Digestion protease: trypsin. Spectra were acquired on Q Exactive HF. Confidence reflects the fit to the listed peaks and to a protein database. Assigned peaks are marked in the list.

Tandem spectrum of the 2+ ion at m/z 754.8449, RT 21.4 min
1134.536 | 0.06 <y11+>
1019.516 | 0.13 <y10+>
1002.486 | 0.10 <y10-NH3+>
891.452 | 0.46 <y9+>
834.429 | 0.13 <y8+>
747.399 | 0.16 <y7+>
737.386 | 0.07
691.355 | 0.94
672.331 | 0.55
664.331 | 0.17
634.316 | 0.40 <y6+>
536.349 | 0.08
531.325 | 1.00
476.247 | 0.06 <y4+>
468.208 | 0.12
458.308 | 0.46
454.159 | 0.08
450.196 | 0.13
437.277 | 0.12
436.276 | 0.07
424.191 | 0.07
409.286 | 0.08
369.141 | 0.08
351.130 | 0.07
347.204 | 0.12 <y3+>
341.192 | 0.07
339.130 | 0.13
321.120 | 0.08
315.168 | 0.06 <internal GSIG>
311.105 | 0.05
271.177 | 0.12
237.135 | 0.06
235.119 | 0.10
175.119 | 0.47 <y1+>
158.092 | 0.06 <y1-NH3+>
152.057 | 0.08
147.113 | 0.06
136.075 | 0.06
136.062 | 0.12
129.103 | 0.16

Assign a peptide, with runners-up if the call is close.
EGSTDQGSIGTEATR
Confidence: 99%

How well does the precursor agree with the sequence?
Computed m/z 754.8448, giving +0.1 ppm error.

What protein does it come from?
DNA topoisomerase (traE, B1VJ64, Proteus mirabilis), residues 522 to 536.